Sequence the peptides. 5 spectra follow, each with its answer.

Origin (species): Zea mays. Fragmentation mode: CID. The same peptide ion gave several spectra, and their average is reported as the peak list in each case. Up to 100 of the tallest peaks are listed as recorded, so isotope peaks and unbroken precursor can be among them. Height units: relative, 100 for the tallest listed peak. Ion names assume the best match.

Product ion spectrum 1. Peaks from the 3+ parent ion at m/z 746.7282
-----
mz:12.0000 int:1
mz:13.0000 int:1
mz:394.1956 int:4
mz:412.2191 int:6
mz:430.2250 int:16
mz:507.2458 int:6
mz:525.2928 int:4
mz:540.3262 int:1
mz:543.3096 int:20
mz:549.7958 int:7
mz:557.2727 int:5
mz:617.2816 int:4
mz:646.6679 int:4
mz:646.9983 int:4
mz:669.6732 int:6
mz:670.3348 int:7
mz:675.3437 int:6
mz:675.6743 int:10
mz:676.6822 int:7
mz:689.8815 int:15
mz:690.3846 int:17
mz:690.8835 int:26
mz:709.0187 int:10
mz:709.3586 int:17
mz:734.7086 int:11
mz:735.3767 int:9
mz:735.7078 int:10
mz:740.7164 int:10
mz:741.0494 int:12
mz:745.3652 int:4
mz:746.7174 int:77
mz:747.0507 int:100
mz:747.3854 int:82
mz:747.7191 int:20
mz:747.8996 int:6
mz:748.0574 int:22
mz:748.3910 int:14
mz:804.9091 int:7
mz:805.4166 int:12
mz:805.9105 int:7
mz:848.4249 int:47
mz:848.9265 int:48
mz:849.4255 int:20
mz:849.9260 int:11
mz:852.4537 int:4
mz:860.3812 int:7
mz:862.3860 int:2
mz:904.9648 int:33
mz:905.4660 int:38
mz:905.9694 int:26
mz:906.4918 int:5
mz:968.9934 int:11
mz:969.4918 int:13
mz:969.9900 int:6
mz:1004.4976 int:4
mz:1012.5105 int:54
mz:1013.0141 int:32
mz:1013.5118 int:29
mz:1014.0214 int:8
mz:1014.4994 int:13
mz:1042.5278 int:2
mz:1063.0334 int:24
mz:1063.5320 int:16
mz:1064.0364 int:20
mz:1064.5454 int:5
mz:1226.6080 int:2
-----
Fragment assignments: b4-H2O (412.2191), b4 (430.2250), b5-H2O (525.2928), b5 (543.3096), y17^3 (675.3437), y17^3 13C (675.6743), y11^2 (689.8815), y11^2 13C (690.3846), y11^2 13C2 (690.8835), y18^3 (709.0187), y18^3 13C (709.3586), precursor-H2O^3 (740.7164), precursor-H2O^3 13C (741.0494), precursor^3 (746.7174), precursor^3 13C (747.0507), precursor^3 13C2 (747.3854), precursor^3 13C3 (747.7191), y13^2 (804.9091), y13^2 13C (805.4166), y13^2 13C2 (805.9105), y14^2 (848.4249), y14^2 13C (848.9265), y14^2 13C2 (849.4255), y14^2 13C3 (849.9260), b8 (860.3812), y15^2 (904.9648), y15^2 13C (905.4660), y15^2 13C2 (905.9694), y16^2 (968.9934), y16^2 13C (969.4918), y16^2 13C2 (969.9900), y18^2 (1063.0334), y18^2 13C (1063.5320), y18^2 13C2 (1064.0364), y18^2 13C3 (1064.5454), b11 (1226.6080)
Possible identities:
- ITSQLSDDPIRPLVMWNPR (0.90)
PTMs: none
Calculated mass: 2237.1627 Da
Explained intensity: 74%

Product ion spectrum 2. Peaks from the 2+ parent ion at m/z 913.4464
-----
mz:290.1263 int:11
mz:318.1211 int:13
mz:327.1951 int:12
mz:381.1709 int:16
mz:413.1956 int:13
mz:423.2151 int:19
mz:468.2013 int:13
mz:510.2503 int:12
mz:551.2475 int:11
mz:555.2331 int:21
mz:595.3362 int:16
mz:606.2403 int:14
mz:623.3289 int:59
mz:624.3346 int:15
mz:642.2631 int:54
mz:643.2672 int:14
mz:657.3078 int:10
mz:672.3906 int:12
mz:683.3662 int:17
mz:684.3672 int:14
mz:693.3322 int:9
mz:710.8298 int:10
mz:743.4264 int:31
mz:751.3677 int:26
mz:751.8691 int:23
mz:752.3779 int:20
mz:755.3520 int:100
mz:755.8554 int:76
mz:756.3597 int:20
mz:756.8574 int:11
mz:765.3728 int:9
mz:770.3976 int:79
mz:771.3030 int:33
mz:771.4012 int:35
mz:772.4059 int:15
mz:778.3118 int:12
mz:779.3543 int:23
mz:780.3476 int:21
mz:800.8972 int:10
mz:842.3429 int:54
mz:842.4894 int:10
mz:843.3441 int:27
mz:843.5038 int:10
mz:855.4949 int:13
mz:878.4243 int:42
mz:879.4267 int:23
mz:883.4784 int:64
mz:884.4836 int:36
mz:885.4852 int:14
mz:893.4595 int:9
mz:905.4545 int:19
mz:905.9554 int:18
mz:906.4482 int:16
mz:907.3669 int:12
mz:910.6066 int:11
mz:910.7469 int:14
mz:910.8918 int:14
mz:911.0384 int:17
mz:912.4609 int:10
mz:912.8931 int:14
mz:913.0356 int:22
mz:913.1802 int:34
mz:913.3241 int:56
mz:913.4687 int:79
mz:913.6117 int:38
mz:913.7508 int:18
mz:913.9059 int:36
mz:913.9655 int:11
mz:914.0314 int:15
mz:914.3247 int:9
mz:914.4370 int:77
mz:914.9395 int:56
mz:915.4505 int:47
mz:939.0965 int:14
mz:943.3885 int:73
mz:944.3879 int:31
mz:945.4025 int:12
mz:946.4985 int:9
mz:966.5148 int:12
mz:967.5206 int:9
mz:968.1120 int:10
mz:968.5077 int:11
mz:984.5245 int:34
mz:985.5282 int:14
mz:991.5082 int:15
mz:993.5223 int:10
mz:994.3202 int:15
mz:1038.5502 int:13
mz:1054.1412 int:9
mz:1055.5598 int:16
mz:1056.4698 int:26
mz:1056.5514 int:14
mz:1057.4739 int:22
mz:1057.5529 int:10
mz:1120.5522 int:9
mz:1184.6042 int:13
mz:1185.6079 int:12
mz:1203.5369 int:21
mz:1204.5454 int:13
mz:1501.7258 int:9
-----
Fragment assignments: y4 (381.1709), b4 (413.1956), internal PDPI (423.2151), y5 (468.2013), b5 (510.2503), y6 (555.2331), a6 (595.3362), b6 (623.3289), b6 13C (624.3346), y7 (642.2631), y7 13C (643.2672), internal PDPIFL (683.3662), internal PDPIFL 13C (684.3672), b7 (770.3976), y8 (771.3030), b7 13C (771.4012), b7 13C2 (772.4059), y9 (842.3429), y9 13C (843.3441), a8 (855.4949), b8 (883.4784), b8 13C (884.4836), b8 13C2 (885.4852), y10 (943.3885), y10 13C (944.3879), y10 13C2 (945.4025), b9-H2O (966.5148), b9-H2O 13C (967.5206), b9-H2O 13C2 (968.5077), b9 (984.5245), b9 13C (985.5282), b10 (1055.5598), y11 (1056.4698), b10 13C (1056.5514), y11 13C (1057.4739), b10 13C2 (1057.5529), b11 (1184.6042), b11 13C (1185.6079), y12 (1203.5369), y12 13C (1204.5454)
Possible identities:
- ISPDPIFLTAESSSTGGF (0.99)
PTMs: none
Calculated mass: 1824.8782 Da
Explained intensity: 43%

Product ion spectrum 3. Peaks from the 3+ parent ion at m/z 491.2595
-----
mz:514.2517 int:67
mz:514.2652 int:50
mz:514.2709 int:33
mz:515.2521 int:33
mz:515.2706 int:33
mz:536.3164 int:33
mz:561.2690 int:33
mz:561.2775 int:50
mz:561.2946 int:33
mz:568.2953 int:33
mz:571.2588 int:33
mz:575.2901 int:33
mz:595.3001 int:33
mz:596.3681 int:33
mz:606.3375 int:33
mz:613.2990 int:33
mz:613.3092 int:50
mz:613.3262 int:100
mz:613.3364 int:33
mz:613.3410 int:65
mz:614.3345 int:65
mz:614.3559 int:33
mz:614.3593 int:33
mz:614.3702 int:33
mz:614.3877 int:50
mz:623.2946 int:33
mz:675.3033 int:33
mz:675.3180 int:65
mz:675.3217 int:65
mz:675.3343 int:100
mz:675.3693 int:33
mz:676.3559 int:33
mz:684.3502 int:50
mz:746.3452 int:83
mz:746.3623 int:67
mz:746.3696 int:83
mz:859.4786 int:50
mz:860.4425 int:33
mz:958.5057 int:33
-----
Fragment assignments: b5 (514.2517), b5 13C (515.2521), y5 (561.2946), b6-H2O (595.3001), b6 (613.3262), b6 13C (614.3345), y6 (675.3343), y7 (746.3696), y8 (859.4786), y9 (958.5057)
Possible identities:
- LDEGVVIANLDADK (0.90)
PTMs: none
Calculated mass: 1470.7566 Da
Explained intensity: 33%

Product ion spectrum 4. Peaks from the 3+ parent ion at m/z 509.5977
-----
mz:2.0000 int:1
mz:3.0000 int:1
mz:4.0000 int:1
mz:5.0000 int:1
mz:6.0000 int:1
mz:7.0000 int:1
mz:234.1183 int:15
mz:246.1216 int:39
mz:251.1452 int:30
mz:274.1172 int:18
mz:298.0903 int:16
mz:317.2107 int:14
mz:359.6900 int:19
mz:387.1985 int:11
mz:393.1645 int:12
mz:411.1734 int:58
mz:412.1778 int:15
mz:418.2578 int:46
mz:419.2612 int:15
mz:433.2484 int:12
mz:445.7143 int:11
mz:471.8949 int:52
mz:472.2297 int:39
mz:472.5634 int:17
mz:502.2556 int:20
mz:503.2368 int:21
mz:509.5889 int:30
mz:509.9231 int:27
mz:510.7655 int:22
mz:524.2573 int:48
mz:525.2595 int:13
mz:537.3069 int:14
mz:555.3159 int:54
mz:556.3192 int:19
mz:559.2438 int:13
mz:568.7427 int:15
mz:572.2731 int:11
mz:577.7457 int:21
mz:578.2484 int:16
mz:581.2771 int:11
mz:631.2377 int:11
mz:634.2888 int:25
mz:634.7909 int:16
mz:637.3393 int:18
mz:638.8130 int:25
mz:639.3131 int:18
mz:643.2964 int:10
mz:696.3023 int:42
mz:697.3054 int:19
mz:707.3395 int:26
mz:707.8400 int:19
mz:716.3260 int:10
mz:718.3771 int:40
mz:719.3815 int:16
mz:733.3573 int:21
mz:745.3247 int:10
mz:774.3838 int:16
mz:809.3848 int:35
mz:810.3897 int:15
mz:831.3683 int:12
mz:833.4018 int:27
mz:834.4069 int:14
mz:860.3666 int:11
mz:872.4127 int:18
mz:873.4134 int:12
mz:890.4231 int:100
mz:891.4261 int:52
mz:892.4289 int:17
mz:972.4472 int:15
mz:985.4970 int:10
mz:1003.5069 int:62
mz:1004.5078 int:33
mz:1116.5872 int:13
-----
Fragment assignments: internal C[Carbamidomethyl]L-CO (246.1216), b2 (251.1452), internal C[Carbamidomethyl]L (274.1172), internal HC[Carbamidomethyl] (298.0903), y3 (317.2107), y6^2 (359.6900), internal C[Carbamidomethyl]LL (387.1985), b3-H2O (393.1645), b3 (411.1734), b3 13C (412.1778), y4 (418.2578), y4 13C (419.2612), y8^2 (445.7143), y12^3 (471.8949), y12^3 13C (472.2297), y12^3 13C2 (472.5634), y9^2 (502.2556), precursor^3 (509.5889), precursor^3 13C (509.9231), b4 (524.2573), b4 13C (525.2595), y5-H2O (537.3069), y5 (555.3159), y5 13C (556.3192), b11^2 (634.2888), b11^2 13C (634.7909), b5 (637.3393), y11^2 (638.8130), y11^2 13C (639.3131), y12^2 (707.3395), y12^2 13C (707.8400), y6 (718.3771), y6 13C (719.3815), b7 (809.3848), b7 13C (810.3897), y7 (833.4018), y7 13C (834.4069), y8-H2O (872.4127), y8-H2O 13C (873.4134), y8 (890.4231), y8 13C (891.4261), y8 13C2 (892.4289), b8 (972.4472), y9-H2O (985.4970), y9 (1003.5069), y9 13C (1004.5078), y10 (1116.5872)
Possible identities:
- IHC[Carbamidomethyl]LLGDYHTGLK (0.99)
PTMs: carbamidomethylation on C3
Calculated mass: 1525.7711 Da
Explained intensity: 80%

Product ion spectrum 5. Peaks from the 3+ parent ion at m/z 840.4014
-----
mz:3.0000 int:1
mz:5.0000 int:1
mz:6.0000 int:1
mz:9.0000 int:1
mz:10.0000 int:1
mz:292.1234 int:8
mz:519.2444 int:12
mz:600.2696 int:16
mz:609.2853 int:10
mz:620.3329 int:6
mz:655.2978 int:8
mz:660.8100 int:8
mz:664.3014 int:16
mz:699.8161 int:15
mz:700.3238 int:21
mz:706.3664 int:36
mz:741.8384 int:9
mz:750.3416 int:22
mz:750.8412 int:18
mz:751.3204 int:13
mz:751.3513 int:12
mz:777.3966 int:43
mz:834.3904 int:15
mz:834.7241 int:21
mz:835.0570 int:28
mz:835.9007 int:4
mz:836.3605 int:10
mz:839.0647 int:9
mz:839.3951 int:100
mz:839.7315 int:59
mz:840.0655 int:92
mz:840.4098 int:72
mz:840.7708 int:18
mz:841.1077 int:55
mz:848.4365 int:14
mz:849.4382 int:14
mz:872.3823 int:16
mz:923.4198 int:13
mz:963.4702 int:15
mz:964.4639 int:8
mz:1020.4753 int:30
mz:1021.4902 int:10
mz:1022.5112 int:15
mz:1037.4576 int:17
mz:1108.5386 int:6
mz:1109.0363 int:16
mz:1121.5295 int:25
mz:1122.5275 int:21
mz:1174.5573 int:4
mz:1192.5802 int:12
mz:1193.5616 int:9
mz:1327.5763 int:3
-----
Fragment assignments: internal YQ (292.1234), b11^2 (600.2696), b12-H2O^2 (655.2978), y14^2 (660.8100), b12^2 (664.3014), b13^2 (699.8161), b13^2 13C (700.3238), y7 (706.3664), b14-NH3^2 (741.8384), b14^2 (750.3416), b14^2 13C (750.8412), b7 (751.3204), b14^2 13C2 (751.3513), y8 (777.3966), precursor-H2O^3 (834.3904), precursor-H2O^3 13C (834.7241), precursor-H2O^3 13C2 (835.0570), b16^2 (836.3605), y9 (848.4365), y9 13C (849.4382), b9 (923.4198), y10 (963.4702), y10 13C (964.4639), y11 (1020.4753), y11 13C (1021.4902), y12 (1121.5295), y12 13C (1122.5275), y13-H2O (1174.5573), y13 (1192.5802), b12 (1327.5763)
Possible identities:
- KYGDESAATLYQATGDAASTTGNVK (0.90)
PTMs: none
Calculated mass: 2518.1823 Da
Explained intensity: 49%